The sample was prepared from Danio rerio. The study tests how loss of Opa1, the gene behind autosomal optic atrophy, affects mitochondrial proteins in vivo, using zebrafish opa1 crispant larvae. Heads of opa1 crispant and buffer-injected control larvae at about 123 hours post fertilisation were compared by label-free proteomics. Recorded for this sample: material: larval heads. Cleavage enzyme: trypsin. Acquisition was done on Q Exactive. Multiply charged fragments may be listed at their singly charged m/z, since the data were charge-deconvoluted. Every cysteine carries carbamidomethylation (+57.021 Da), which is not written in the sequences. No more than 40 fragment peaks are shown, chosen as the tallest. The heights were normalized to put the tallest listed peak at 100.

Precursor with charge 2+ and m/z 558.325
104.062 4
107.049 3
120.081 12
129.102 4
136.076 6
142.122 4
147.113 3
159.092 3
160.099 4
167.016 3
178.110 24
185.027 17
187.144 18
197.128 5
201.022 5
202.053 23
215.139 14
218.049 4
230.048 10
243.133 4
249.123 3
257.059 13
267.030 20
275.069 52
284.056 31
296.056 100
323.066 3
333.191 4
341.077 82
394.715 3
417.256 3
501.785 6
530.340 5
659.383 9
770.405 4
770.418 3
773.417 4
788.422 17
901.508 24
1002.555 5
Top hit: LTLEELNRK (prob. 99%)
Modified residues: none | Bond coverage: 7 of 8 | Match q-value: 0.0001 | Source protein: Sodium/potassium-transporting ATPase subunit alpha-1b isoform X1 (atp1a1b, A0AC58GEZ4) | Order not fixed by the main ion series: N7-R8
What each peak is:
147.113	y1 +K
417.256	y3 +NR
530.340	y4 +L
659.383	y5 +E
788.422	y6 +E
394.715	y6²⁺
901.508	y7 +L
1002.555	y8 +T
501.785	y8²⁺
215.139	b2 +LT
129.102	y1-H2O
770.418	y6-H2O
197.128	b2-H2O
187.144	a2